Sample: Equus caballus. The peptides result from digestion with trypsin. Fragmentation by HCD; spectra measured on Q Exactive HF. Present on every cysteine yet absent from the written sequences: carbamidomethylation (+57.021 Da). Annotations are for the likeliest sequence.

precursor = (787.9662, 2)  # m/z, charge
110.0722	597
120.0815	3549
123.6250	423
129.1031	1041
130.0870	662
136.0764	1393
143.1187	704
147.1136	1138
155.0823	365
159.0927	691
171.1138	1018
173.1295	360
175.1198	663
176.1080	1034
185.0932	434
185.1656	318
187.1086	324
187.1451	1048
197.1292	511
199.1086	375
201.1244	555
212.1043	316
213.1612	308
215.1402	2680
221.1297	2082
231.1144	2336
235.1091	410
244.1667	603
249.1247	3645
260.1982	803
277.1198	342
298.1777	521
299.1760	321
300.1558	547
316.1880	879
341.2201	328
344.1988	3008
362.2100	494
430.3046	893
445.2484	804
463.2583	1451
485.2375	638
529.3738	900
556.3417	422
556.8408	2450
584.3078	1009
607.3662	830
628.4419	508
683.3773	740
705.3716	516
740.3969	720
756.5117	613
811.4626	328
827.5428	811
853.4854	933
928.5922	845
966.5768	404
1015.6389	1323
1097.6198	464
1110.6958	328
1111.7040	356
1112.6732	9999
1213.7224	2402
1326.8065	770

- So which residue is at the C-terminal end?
  Lysine, written K.

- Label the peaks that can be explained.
  147.1136	y1
260.1982	y2
430.3046	y4
529.3738	y5
628.4419	y6
827.5428	y8
928.5922	y9
1112.6732	y11
556.8408	y11^2
1213.7224	y12
607.3662	y12^2
1326.8065	y13
249.1247	b2
362.2100	b3
463.2583	b4
129.1031	y1-18
130.0870	y1-17
231.1144	b2-18
344.1988	b3-18
445.2484	b4-18
221.1297	a2
143.1187	internal GI-28
171.1138	internal GI
185.0932	internal PS
187.1451	internal TI-28
197.1292	internal TI-18
199.1086	internal TP
215.1402	internal TI
298.1777	internal TIT-18
316.1880	internal TIT
485.2375	internal PSTAQ
584.3078	internal PSTAQV
120.0815	imm. F

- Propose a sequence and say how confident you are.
  FTITPSTAQVVGILK (confidence 99%)

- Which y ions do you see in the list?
  y1, y2, y4, y5, y6, y8, y9, y11, y12 and y13.